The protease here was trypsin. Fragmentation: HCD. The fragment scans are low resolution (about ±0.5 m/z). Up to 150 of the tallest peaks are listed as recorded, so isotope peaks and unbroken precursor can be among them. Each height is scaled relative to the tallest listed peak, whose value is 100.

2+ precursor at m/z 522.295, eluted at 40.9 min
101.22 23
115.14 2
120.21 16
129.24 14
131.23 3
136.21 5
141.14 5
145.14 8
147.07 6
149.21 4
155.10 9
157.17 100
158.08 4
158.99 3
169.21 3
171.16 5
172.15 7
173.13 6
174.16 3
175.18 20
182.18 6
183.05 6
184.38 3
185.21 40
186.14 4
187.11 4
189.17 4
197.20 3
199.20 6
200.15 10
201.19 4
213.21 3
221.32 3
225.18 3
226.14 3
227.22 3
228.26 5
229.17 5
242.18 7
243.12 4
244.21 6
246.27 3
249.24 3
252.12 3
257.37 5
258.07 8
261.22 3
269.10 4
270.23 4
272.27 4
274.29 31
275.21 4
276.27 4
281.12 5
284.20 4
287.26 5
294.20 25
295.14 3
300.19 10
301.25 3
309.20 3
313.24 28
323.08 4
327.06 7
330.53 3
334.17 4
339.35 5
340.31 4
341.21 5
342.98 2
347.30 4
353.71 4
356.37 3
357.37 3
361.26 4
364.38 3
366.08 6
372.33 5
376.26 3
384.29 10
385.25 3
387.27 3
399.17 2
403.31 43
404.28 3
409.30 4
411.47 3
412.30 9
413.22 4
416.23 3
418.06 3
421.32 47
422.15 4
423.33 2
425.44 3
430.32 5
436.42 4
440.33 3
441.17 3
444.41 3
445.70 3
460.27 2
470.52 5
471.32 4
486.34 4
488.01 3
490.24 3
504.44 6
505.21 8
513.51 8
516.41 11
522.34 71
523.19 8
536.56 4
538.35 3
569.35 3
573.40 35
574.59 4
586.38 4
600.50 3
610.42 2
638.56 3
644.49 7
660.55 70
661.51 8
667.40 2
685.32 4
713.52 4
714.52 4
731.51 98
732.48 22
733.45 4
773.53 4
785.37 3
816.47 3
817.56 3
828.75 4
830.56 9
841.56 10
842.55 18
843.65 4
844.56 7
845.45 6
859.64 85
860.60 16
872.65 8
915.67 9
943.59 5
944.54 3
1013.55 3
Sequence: AIQASGIEVR
P(correct): 0.99
Lower-ranked matches: none in contention
PTMs: none; Chemical formula: C44H78N14O15; Calculated mass: 1042.5771 Da; Share of listed intensity explained: 51%; Bonds covered: 8 of 9; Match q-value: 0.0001; Protein: Small ribosomal subunit protein uS11 (rpsK, Q9RSJ8); Protein's organism: Deinococcus radiodurans; Neutral mass: 1042.575 Da; Order not fixed by the main ion series: A1-I2
Ions assigned:
157.17 → a_2
731.51 → y_7
859.64 → y_8
660.55 → y_6
421.32 → y_8-H2O 2+
403.31 → y_3
185.21 → b_2
573.40 → y_5
274.29 → y_2
313.24 → b_3
732.48 → y_7 iso1
175.18 → y_1
842.55 → y_8-NH3
860.60 → y_8 iso1
516.41 → y_4
384.29 → b_4
841.56 → y_8-H2O or a_9
513.51 → prec-H2O 2+
661.51 → y_6 iso1
843.65 → y_8-NH3 iso1
574.59 → y_5 iso1
404.28 → y_3 iso1